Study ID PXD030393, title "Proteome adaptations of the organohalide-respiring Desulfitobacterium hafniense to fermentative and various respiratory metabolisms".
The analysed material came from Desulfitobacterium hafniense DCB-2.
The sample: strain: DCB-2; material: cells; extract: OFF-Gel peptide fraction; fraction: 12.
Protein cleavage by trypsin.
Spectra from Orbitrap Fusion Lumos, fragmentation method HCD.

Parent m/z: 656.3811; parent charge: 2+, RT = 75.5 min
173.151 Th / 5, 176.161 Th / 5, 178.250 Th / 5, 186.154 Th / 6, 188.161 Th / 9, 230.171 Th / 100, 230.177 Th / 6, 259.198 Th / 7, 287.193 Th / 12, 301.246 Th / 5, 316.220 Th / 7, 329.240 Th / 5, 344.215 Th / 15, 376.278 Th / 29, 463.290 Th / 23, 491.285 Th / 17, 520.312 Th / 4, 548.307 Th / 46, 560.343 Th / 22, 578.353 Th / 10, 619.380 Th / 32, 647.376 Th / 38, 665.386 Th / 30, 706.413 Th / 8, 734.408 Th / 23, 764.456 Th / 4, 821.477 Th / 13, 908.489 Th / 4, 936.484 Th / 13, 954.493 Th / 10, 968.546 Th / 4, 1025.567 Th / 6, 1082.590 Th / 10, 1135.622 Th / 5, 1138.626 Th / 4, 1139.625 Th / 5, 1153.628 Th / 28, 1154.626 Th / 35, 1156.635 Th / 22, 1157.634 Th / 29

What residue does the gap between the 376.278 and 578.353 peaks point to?
The difference is 202.075, which corresponds to tryptophan (W) with oxidation, residue mass 202.074.

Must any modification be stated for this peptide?
Yes, it carries a TMT 6/10/11-plex tag on the N-terminus, oxidation on W7 and a TMT 6/10/11-plex tag on K8.

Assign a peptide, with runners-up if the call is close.
(+229.16)-GGFGVSW(+15.99)K(+229.16)
ID confidence: 0.90

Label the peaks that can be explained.
230.171,cleaved tag
259.198,a1
287.193,b1
316.220,a2
344.215,b2
376.278,y1
463.290,a3
491.285,b3
520.312,a4
548.307,b4
560.343,y2-H2O
578.353,y2
619.380,a5
647.376,b5
665.386,y3
706.413,a6
734.408,b6
764.456,y4
821.477,y5
908.489,a7
936.484,b7
968.546,y6
1025.567,y7

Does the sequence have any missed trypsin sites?
Missed cleavages: none.